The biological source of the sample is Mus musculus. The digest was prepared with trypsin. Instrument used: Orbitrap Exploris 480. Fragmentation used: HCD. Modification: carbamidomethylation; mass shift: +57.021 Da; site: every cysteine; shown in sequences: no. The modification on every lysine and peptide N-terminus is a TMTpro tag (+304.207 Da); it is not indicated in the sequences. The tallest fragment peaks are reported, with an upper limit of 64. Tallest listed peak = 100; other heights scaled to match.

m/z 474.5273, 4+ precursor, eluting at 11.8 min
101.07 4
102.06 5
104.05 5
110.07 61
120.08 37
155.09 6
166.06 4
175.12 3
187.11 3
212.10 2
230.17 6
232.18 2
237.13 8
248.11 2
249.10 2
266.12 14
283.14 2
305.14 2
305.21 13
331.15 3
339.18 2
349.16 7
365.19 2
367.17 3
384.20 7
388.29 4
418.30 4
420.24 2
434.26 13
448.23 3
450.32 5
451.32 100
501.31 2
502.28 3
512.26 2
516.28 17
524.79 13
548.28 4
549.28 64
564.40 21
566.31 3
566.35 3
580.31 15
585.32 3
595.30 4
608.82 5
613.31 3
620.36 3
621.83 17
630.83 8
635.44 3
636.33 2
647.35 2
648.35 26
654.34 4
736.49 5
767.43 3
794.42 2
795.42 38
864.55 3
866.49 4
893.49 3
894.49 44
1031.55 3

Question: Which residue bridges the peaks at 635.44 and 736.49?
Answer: The spacing comes out at 101.05. That corresponds to threonine (T), residue mass 101.05.

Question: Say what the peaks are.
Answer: 451.32 (y1), 564.40 (y2), 635.44 (y3), 736.49 (y4), 864.55 (y5), 501.31 (y6^2), 434.26 (b1), 549.28 (b2), 648.35 (b3), 795.42 (b4), 894.49 (b5), 1031.55 (b6), 516.28 (b6^2), 580.31 (b7^2), 630.83 (b8^2), 621.83 (b8-18^2), 620.36 (a3), 767.43 (a4), 866.49 (a5), 237.13 (internal VH), 266.12 (internal HQ), 349.16 (internal HQT-18), 365.19 (internal VHQ), 367.17 (internal HQT), 384.20 (internal FVH), 512.26 (internal FVHQ), 101.07 (imm Q), 102.06 (imm E), 110.07 (imm H), 120.08 (imm F), 305.21 (intact tag)

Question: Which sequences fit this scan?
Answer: EDVFVHQTAIK (confident)

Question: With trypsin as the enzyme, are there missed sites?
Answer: No site was missed.

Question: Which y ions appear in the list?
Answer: y1, y2, y3, y4, y5 and y6.

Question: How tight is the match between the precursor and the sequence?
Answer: With a calculated m/z of 474.5275, the error comes to -0.4 ppm.

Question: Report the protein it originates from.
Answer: Y-box-binding protein 1 (Ybx1, P62960), residues 80 to 90; number of other genes with the same peptide: 3.